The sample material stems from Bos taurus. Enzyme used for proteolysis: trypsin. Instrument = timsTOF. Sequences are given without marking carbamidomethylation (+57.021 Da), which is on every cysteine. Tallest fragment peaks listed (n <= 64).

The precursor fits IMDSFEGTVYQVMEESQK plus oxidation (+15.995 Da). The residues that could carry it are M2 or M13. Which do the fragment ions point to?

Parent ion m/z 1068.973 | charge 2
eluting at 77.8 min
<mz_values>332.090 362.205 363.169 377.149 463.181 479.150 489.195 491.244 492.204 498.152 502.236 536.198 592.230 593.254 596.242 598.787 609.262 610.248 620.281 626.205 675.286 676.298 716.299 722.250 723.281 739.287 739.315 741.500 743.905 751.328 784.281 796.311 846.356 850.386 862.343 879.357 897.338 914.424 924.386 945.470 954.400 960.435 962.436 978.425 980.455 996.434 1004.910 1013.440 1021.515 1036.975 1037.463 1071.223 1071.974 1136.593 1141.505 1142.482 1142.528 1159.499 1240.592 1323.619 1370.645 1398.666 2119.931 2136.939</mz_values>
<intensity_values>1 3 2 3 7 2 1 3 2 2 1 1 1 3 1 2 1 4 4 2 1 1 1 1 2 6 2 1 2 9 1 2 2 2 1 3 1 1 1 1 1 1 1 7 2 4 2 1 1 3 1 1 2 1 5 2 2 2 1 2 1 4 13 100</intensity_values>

Position of the modification: M2. Written out: IM[Oxidation]DSFEGTVYQVMEESQK. A modification at M2 accounts for b4 at 463.181, b6 at 739.287 and y6 at 751.328, whereas one at M13 does not.

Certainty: secure
Peak annotations:
  362.205 y3
  463.181 b4
  489.195 internal VMEE
  491.244 y4
  592.230 b5-H2O
  610.248 b5
  620.281 y5
  739.287 b6
  751.328 y6
  796.311 b7
  850.386 y7
  879.357 b8-H2O
  960.435 y8-H2O
  978.425 b9-H2O
  996.434 b9
  1036.975 prec-CH4SO++
  1141.505 y9
  1159.499 b10
  1240.592 y10
  1323.619 y11-H2O
  1398.666 y12
  2136.939 prec